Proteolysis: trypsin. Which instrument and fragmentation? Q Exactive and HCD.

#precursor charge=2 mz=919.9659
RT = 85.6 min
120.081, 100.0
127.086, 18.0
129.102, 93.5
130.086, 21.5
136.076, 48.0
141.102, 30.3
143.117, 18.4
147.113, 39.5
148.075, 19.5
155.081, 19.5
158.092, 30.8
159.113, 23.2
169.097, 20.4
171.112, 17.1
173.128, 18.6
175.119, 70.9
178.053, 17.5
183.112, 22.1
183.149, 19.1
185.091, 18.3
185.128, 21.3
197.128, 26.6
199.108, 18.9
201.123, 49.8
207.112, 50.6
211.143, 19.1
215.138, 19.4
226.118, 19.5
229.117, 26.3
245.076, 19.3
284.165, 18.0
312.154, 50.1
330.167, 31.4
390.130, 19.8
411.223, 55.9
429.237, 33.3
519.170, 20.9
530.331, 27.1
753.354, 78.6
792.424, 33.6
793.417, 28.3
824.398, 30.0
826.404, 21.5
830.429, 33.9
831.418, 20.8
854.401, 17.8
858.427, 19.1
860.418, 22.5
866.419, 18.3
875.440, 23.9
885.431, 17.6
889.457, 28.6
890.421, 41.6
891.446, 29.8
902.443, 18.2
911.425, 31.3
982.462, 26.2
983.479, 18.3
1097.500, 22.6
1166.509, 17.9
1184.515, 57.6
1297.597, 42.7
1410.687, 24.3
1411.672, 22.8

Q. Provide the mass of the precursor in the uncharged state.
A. 1837.917 Da, where the mass equals 2 times (m/z − 1.00728).

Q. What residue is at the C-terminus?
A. It is lysine (K).

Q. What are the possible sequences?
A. N[+0.9840]LTVILSDASAPGEGEHK
Estimated probability: 0.98

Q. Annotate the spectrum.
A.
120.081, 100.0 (unknown)
127.086, 18.0 (unknown)
129.102, 93.5 (y1-H2O+)
130.086, 21.5 (y1-NH3+)
136.076, 48.0 (unknown)
141.102, 30.3 (unknown)
143.117, 18.4 (unknown)
147.113, 39.5 (y1+)
148.075, 19.5 (unknown)
155.081, 19.5 (unknown)
158.092, 30.8 (unknown)
159.113, 23.2 (unknown)
169.097, 20.4 (unknown)
171.112, 17.1 (unknown)
173.128, 18.6 (unknown)
175.119, 70.9 (unknown)
178.053, 17.5 (unknown)
183.112, 22.1 (unknown)
183.149, 19.1 (unknown)
185.091, 18.3 (unknown)
185.128, 21.3 (unknown)
197.128, 26.6 (unknown)
199.108, 18.9 (unknown)
201.123, 49.8 (a2+)
207.112, 50.6 (unknown)
211.143, 19.1 (unknown)
215.138, 19.4 (unknown)
226.118, 19.5 (int. APG)
229.117, 26.3 (b2+)
245.076, 19.3 (unknown)
284.165, 18.0 (unknown)
312.154, 50.1 (b3-H2O+)
330.167, 31.4 (b3+)
390.130, 19.8 (unknown)
411.223, 55.9 (b4-H2O+)
429.237, 33.3 (b4+)
519.170, 20.9 (unknown)
530.331, 27.1 (unknown)
753.354, 78.6 (y7+)
792.424, 33.6 (unknown)
793.417, 28.3 (unknown)
824.398, 30.0 (y8+)
826.404, 21.5 (unknown)
830.429, 33.9 (unknown)
831.418, 20.8 (unknown)
854.401, 17.8 (unknown)
858.427, 19.1 (unknown)
860.418, 22.5 (unknown)
866.419, 18.3 (unknown)
875.440, 23.9 (unknown)
885.431, 17.6 (unknown)
889.457, 28.6 (unknown)
890.421, 41.6 (unknown)
891.446, 29.8 (unknown)
902.443, 18.2 (unknown)
911.425, 31.3 (y9+)
982.462, 26.2 (y10+)
983.479, 18.3 (unknown)
1097.500, 22.6 (y11+)
1166.509, 17.9 (y12-H2O+)
1184.515, 57.6 (y12+)
1297.597, 42.7 (y13+)
1410.687, 24.3 (y14+)
1411.672, 22.8 (unknown)

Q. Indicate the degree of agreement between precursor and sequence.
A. We calculate m/z 919.9602, so the error is +6.2 ppm.